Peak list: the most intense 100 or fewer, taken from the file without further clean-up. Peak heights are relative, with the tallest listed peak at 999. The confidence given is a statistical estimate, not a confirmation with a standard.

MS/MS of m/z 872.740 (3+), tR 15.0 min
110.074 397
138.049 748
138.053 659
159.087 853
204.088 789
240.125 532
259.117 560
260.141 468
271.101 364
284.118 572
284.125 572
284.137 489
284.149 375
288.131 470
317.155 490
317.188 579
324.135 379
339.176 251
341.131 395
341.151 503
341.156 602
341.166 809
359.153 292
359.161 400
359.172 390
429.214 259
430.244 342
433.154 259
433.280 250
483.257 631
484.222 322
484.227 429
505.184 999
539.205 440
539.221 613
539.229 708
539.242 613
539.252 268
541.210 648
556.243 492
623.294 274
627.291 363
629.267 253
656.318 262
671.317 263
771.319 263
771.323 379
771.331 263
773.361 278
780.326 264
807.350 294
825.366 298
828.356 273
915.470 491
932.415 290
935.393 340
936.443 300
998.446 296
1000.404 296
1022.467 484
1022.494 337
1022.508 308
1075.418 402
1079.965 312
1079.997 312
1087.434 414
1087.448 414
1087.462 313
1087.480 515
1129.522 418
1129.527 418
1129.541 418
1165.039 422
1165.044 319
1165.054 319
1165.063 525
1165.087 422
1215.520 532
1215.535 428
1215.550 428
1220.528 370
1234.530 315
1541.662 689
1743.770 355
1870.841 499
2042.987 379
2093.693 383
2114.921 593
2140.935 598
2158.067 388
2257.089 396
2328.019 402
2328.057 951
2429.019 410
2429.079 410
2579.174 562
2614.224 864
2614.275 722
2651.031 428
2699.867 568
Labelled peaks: 284.137: y2, 484.222: y4, 771.323: y7, 1000.404: y9, 1087.434: y10, 1215.520: y11, 780.326: y14^2+, 936.443: y17^2+, 1022.467: y19^2+, 1079.965: y20^2+, 1129.522: y21^2+, 1165.039: y22^2+, 1215.550: y23^2+, 288.131: b2, 359.172: b3, 1541.662: y14-18, 828.356: y15-17^2+, 2140.935: y20-18, 341.156: b3-18, 656.318: b6-18, 2114.921: b20-18, 159.087: a1, 260.141: a2, 359.161: int DTAA, 110.074: Imm-H
Leading candidate: WTAVDTAAQISEQKSNDASEAEHQ
Probability correct: 99%
Mods: none | Formula: C108H166N32O44 | Backbone bonds with an ion: 13 of 23 | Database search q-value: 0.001 | Taxon: Homo sapiens | Observed mass: 2615.198 Da | Order taken from the database: T6-A7, A8-I10, S11-Q13, N16-D17, A18-E20, A21-E22, H23-Q24

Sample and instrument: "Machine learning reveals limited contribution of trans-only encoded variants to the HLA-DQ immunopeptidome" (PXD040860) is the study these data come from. The sample material stems from Homo sapiens. Digestion protocol: none (no protease). Spectra were acquired on TripleTOF 5600.